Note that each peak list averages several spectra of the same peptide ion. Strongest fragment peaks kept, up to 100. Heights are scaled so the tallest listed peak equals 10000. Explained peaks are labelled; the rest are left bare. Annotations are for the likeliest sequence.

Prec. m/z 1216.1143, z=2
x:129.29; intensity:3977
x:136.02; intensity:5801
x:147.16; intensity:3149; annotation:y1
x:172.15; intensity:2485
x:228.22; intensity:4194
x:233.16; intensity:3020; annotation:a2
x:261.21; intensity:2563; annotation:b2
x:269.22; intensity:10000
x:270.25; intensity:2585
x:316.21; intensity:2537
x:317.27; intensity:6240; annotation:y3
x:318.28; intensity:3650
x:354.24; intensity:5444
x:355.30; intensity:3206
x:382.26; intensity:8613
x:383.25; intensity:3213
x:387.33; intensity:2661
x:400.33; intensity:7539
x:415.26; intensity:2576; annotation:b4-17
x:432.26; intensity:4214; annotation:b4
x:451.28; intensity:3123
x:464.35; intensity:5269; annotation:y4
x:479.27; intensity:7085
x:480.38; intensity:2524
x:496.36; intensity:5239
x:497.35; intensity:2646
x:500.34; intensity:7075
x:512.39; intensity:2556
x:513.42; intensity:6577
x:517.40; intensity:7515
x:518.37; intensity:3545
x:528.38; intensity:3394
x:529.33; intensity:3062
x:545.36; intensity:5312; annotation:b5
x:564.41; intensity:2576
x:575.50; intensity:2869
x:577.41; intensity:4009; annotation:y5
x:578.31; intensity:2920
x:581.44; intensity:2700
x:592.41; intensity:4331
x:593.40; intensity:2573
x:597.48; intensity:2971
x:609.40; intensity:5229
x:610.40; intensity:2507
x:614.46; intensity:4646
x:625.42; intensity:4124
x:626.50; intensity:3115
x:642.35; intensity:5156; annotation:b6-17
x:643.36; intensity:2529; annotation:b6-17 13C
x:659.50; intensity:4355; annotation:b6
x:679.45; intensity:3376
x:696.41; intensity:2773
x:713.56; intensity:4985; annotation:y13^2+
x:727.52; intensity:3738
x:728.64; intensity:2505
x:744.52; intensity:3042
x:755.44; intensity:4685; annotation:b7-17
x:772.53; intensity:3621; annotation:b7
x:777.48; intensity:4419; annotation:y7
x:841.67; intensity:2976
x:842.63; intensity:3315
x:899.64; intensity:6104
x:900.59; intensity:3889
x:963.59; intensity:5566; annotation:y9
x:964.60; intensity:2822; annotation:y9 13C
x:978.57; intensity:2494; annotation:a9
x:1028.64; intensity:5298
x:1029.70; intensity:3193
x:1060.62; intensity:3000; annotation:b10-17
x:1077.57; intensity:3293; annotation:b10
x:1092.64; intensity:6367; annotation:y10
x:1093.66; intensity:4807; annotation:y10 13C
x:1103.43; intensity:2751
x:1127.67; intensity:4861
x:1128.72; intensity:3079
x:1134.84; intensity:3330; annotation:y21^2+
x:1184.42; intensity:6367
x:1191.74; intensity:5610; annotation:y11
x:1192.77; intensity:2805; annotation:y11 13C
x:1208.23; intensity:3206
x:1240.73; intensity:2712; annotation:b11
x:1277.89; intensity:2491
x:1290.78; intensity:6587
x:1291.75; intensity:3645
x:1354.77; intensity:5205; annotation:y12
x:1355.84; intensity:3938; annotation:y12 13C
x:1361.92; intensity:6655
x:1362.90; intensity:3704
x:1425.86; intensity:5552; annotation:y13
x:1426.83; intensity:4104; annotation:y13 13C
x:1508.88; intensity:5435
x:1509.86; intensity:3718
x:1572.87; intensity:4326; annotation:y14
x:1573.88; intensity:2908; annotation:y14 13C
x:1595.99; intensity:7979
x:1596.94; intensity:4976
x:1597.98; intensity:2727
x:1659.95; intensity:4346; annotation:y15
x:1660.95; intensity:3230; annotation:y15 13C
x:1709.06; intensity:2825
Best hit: YPGNLNLSFAYVEGESLLM[+15.9949]GLK (confidence 99%)
PTMs: oxidation on M19
Chemical formula: C111H171N25O34S
Monoisotopic mass: 2430.2141 Da
Explained intensity: 34%
Cleavages seen: 17 of 21
Order not fixed by the main ion series: G3-N4, G14-E15, S16-L17, G20-L21

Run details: Organism of origin: Zea mays. Method used for fragmentation: HCD. Fragment masses are of low resolution, good to about 0.5 m/z.